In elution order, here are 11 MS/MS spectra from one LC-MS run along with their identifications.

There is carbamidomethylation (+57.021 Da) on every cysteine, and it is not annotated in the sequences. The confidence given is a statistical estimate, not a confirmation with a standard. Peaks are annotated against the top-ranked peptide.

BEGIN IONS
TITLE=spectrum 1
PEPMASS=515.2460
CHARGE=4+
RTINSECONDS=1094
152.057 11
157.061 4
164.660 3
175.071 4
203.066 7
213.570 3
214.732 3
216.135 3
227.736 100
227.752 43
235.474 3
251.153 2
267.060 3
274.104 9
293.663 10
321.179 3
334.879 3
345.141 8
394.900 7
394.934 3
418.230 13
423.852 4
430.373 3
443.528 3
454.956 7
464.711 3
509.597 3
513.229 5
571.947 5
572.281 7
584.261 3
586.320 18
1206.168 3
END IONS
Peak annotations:
586.320,y6
418.230,y4
293.663,y6++
274.104,b3
345.141,b4
572.281,y18+++ M+1
203.066,b2
513.229,b6
571.947,y18+++
175.071,a2
216.135,y2-H2O
321.179,y3
584.261,b7
Suggested sequence: SDAAPAASDSKPSSAEPAPSSK
Chance of being right: 0.90
Share of listed intensity explained: 31%

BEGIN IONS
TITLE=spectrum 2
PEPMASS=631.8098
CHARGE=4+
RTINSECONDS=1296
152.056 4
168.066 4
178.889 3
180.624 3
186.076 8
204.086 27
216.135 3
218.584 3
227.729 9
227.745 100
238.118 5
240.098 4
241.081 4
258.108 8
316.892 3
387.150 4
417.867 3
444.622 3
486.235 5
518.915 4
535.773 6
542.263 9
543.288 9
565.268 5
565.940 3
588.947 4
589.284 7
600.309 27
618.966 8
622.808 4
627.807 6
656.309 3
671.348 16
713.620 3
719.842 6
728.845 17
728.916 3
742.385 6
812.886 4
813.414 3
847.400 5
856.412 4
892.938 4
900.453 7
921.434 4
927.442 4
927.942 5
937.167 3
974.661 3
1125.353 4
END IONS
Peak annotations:
600.309,y6
728.845,b13++
671.348,y7
543.288,y5
258.108,b2
900.453,y10
742.385,y8
719.842,b13-H2O++
847.400,b16-H2O++
927.942,b18++ M+1
241.081,b2-NH3
387.150,b3
927.442,b18++
812.886,b15++
240.098,b2-H2O
856.412,b16++
813.414,y9
Suggested sequence: QEEPPPGPQRPDQPASAAAGPGNQK
Chance of being right: 0.90
Share of listed intensity explained: 33%

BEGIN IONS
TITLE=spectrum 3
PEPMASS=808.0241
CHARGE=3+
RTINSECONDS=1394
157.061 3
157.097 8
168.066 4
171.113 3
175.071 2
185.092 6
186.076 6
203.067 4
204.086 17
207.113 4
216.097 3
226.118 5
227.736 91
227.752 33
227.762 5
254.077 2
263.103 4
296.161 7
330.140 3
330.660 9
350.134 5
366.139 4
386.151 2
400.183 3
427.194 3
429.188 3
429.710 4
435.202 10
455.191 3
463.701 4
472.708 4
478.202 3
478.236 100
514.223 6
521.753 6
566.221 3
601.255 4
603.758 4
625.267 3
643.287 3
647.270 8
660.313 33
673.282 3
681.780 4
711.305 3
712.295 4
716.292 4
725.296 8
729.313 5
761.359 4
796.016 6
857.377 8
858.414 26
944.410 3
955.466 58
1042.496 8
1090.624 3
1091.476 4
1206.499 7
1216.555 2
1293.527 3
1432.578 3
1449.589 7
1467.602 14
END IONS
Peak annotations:
478.236,y8++
955.466,y8
660.313,y5
858.414,y7
1467.602,b14
435.202,y3
330.660,y5++
857.377,b8
157.097,a2
1042.496,y9
1206.499,b11
296.161,internal-PPT
1449.589,b14-H2O
521.753,y9++
185.092,b2
514.223,b5
226.118,internal-PQ
729.313,b7
350.134,internal-SFD
761.359,y6
263.103,internal-FD
601.255,b6
1091.476,b10
203.067,internal-DS
712.295,b7-NH3
429.710,y7++
157.061,internal-SS-H2O
216.097,internal-SQ
643.287,y5-NH3
711.305,b7-H2O
944.410,b9
400.183,b4
330.140,internal-SQN
1293.527,b12
427.194,internal-PSQN
175.071,internal-SS
1216.555,y11
386.151,internal-PQC
Suggested sequence: SPSQNSQQSFDSSSPPTPQCQK
Chance of being right: 0.98
Share of listed intensity explained: 62%

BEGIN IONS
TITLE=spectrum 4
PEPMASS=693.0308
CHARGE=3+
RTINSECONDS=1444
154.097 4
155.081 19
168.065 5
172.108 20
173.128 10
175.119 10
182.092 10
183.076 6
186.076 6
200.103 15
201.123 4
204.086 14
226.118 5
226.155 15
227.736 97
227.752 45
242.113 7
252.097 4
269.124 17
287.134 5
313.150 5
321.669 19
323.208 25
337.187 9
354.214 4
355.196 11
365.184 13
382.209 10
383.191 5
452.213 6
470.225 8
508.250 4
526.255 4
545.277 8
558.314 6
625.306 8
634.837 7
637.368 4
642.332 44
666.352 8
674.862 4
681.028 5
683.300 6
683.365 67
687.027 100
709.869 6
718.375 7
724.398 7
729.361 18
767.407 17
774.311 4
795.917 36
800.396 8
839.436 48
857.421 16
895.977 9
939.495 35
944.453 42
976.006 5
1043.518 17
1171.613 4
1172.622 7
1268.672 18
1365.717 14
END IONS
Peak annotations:
687.027,prec-H2O+++
683.365,y14++
839.436,y18++
642.332,y6
944.453,y10
795.917,y17++
939.495,y20++
323.208,internal-PPK
172.108,a2
321.669,y6++
155.081,internal-GP
1268.672,y13
729.361,y7
269.124,b3-H2O
1043.518,y11
767.407,y16++
857.421,y9
200.103,b2
226.155,internal-PK
1365.717,y14
365.184,y7++
355.196,internal-ISGP
382.209,b4-H2O
175.119,y1
182.092,b2-H2O
173.128,internal-SI-CO
895.977,y19++
800.396,y8
545.277,y5
625.306,y6-NH3
470.225,b5-NH3
666.352,b15-NH3++
242.113,internal-SGP
634.837,y13++
718.375,b16++
558.314,b12-H2O++
709.869,b16-NH3++
183.076,b2-NH3
313.150,internal-SGPA
226.118,internal-GPA
287.134,b3
383.191,b4-NH3
1171.613,y12
526.255,b6-H2O
674.862,b15++
201.123,internal-SI
Suggested sequence: QASISGPAPPKVSGASPGGQQR
Chance of being right: 0.99
Share of listed intensity explained: 77%

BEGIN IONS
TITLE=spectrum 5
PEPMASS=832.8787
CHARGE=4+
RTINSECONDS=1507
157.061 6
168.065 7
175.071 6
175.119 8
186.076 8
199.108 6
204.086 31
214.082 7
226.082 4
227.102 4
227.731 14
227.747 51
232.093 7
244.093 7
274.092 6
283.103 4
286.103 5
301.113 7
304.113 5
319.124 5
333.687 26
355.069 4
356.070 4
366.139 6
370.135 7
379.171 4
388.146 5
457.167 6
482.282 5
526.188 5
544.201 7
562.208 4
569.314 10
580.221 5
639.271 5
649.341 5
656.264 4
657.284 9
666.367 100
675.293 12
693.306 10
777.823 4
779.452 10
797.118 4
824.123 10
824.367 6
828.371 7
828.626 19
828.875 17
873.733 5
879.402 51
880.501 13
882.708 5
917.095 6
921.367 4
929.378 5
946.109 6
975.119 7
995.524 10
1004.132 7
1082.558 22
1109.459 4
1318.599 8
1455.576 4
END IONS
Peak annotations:
666.367,y6
879.402,y25+++
333.687,y6++
1082.558,y10
828.626,prec-NH3++++
828.875,prec-NH3++++ M+1
880.501,y8
675.293,b8-H2O
569.314,y5
693.306,b8
779.452,y7
995.524,y9
1318.599,y25++
175.119,y1
828.371,prec-H2O++++
232.093,b3
301.113,b4-H2O
1004.132,y29+++
975.119,y28+++
214.082,b3-H2O
946.109,y27+++
157.061,internal-SS-H2O
917.095,y26+++
175.071,internal-SS
199.108,internal-PE-CO
286.103,internal-SDT-H2O
580.221,b7
388.146,b5-H2O
482.282,y4
649.341,y6-NH3
304.113,internal-SDT
319.124,b4
227.102,internal-PE
379.171,internal-PSGH
562.208,b7-H2O
Suggested sequence: SGSSSSSIPESQSNHSNQSDSGVSDTLPSGHIR
Chance of being right: 0.90
Share of listed intensity explained: 64%

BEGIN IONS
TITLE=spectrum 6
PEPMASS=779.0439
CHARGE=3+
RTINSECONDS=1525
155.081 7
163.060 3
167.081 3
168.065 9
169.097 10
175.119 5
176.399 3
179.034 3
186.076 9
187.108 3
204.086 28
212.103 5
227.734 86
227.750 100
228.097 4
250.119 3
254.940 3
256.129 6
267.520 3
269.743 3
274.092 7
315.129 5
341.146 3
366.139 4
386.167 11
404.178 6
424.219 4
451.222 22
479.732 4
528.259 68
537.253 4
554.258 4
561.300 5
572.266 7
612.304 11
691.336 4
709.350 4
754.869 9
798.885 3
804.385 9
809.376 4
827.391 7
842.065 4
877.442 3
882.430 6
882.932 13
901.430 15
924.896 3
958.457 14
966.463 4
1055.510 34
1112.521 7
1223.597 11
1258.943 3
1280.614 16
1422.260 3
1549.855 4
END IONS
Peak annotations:
528.259,y11++
1055.510,y11
451.222,y9++
1280.614,b15
901.430,y9
958.457,y10
1223.597,y13
386.167,b5-H2O
612.304,y13++
169.097,internal-AP
754.869,y16++
804.385,y8
155.081,internal-PG
572.266,b7
827.391,b10
1112.521,b13
256.129,internal-PAS
404.178,b5
882.430,y19++
315.129,b4-H2O
175.119,y1
561.300,y5
212.103,internal-GPG
424.219,internal-PAPAS
809.376,b10-H2O
554.258,b7-H2O
479.732,y10++
187.108,internal-SV
341.146,internal-PGGE
Suggested sequence: SSGTAPAPASPSTPAPGPGGEAESVR
Chance of being right: 0.90
Share of listed intensity explained: 50%

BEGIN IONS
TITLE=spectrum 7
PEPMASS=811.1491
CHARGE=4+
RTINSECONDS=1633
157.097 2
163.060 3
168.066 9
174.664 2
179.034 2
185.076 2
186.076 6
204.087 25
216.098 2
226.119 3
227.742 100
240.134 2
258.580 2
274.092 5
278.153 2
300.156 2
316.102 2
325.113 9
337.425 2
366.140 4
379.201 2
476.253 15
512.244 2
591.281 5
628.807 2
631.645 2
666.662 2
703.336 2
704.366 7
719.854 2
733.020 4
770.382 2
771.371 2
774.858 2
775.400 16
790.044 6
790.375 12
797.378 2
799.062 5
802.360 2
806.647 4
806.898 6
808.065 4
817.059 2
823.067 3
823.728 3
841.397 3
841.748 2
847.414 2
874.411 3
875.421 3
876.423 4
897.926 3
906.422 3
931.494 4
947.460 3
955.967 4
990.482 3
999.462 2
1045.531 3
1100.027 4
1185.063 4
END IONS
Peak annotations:
775.400,y7
476.253,y4
790.375,b17-NH3++
704.366,y6
790.044,b26+++
806.898,prec-NH3++++
591.281,y5
931.494,y9
806.647,prec-H2O++++
955.967,b21++
733.020,b24+++
897.926,b20-NH3++
823.067,b27+++
1045.531,y10
947.460,b21-NH3++
906.422,b20++
990.482,b22-H2O++
278.153,y2
240.134,b3-H2O
666.662,b22+++
770.382,b16++
379.201,y3
216.098,internal-AGS
300.156,internal-AID
Suggested sequence: VTGLGNGPQHAQGHGQGAGSVSQANGVAIDPTMK
Chance of being right: 0.90
Share of listed intensity explained: 33%

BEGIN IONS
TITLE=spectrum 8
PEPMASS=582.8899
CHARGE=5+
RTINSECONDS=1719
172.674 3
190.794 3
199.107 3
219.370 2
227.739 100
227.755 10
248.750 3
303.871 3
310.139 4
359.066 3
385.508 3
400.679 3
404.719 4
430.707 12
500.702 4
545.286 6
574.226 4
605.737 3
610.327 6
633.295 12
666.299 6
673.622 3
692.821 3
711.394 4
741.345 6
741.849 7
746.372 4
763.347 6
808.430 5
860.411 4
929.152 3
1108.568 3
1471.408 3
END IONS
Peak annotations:
430.707,y8++
741.849,y14++ M+1
741.345,y14++
545.286,b11-H2O++
610.327,b6
763.347,y7
666.299,y6
808.430,b8
404.719,b8++
310.139,internal-PPD
860.411,y8
692.821,y13++
Suggested sequence: RPTTPGPTPTTPPQPPDPSQPPPGPMQH
Chance of being right: 0.90
Share of listed intensity explained: 28%

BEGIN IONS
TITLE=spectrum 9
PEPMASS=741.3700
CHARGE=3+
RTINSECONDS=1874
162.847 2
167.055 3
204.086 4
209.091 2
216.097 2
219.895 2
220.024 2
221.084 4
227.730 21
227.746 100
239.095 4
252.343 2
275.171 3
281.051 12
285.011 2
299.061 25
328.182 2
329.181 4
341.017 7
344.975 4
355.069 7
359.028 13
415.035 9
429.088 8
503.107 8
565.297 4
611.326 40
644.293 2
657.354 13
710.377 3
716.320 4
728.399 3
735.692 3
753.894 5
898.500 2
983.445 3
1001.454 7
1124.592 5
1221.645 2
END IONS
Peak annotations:
611.326,y13++
657.354,y7
1001.454,b11
753.894,y16++
1124.592,y12
716.320,b8
565.297,internal-PPEGLA
329.181,y7++
728.399,y8
983.445,b11-H2O
275.171,y3
710.377,y15++
735.692,prec-NH3+++
1221.645,y13
898.500,y10
216.097,b2
Suggested sequence: SQGGGESISPTPPEGLAPGVEAGK
Chance of being right: 0.90
Share of listed intensity explained: 29%

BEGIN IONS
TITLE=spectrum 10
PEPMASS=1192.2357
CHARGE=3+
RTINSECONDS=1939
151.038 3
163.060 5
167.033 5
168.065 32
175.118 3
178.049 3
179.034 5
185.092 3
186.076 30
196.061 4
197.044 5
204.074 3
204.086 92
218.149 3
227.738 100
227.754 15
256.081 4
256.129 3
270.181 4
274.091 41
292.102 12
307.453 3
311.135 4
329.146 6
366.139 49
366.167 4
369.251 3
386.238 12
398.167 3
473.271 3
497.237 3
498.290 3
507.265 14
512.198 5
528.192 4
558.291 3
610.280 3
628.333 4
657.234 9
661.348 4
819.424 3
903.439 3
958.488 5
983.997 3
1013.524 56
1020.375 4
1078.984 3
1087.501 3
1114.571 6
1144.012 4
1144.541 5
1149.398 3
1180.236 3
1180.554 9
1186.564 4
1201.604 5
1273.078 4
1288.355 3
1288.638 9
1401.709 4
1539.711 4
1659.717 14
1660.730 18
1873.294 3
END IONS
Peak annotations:
1013.524,y11
1660.730,b18 M+1
1659.717,b18
507.265,y11++
386.238,y4
1288.638,y14
329.146,internal-PSGS
1114.571,y12
958.488,y21++
1201.604,y13
1144.541,y25++
661.348,y7
1401.709,y15
270.181,b3
1186.564,prec-NH3+++
819.424,y9
473.271,y5
369.251,b4
498.290,b5
218.149,y2
256.129,internal-APS
Suggested sequence: VGIVEPSSATSGDSDDAAPSGSSVLSSTPPSASTSPAAK
Chance of being right: 0.90
Share of listed intensity explained: 27%

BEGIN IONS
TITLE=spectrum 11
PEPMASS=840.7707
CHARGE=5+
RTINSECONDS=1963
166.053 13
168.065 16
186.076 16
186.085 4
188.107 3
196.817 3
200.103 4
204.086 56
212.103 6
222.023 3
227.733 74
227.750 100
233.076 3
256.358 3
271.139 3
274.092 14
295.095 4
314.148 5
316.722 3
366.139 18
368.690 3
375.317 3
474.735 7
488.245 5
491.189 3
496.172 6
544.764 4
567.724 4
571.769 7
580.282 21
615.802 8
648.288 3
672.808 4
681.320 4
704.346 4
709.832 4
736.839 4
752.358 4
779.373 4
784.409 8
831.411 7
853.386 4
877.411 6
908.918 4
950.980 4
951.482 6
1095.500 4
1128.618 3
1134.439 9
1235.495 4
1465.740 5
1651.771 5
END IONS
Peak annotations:
580.282,b11++
166.053,y1
1134.439,y9
615.802,b12++
571.769,b11-NH3++
212.103,b2
496.172,y4
314.148,internal-AQN
704.346,b6
544.764,b10++
681.320,b13++
1095.500,b22++
1235.495,y10
295.095,y2
200.103,internal-GAA
736.839,b15-NH3++
908.918,b19++
709.832,b14++
672.808,b13-NH3++
271.139,internal-QAA
Suggested sequence: NPHVQQAAQNAAMGAAQGAMNQPQTQYSATPNYTYSNEM(ox)
Chance of being right: 0.90
Share of listed intensity explained: 23%

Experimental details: Digestion was done with trypsin. The fragmentation method was HCD.